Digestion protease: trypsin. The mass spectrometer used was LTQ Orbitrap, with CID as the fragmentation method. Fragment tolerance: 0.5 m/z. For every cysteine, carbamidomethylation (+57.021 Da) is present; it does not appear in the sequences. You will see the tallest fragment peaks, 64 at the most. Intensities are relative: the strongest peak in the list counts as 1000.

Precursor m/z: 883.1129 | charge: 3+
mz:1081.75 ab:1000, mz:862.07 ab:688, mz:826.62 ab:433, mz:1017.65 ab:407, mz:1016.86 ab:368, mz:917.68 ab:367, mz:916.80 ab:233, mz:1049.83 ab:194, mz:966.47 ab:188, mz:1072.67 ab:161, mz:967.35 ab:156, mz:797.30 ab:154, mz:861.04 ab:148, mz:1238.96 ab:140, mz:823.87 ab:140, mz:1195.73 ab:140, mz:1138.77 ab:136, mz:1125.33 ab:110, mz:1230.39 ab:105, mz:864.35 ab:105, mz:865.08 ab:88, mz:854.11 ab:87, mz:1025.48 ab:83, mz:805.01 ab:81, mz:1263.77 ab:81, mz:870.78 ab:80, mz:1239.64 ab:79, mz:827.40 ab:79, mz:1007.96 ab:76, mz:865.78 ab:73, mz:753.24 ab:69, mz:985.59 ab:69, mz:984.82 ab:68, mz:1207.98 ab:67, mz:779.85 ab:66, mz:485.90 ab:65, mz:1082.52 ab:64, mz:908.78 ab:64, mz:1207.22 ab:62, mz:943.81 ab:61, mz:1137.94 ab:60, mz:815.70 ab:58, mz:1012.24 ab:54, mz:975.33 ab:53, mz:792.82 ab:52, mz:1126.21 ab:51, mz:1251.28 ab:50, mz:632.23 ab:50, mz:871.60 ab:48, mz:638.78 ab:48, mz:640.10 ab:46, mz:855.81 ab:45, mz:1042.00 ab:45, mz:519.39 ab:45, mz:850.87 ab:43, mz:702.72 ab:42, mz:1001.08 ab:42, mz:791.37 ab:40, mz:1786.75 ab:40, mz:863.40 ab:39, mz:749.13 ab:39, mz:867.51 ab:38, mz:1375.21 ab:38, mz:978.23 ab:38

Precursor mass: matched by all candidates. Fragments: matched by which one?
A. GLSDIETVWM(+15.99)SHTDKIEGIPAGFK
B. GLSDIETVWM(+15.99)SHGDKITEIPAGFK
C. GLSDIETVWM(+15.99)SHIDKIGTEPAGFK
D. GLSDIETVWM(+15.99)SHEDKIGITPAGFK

Option: B; peptide: GLSDIETVWM(+15.99)SHGDKITEIPAGFK.

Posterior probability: 99%
Interpreted peaks: 1081.75 is y19++ | 862.07 is y8 | 826.62 is y22+++ | 1016.86 is y18++ | 916.80 is y16++ | 966.47 is y17++ | 1072.67 is y19-H2O++ | 797.30 is b8-H2O or y21+++ | 1238.96 is y22++ | 823.87 is y15++ | 1195.73 is y21++ | 1230.39 is y22-H2O++ | 864.35 is y23+++ | 1137.94 is y20++ | 1251.28 is b23++ | 632.23 is y6 | 519.39 is y5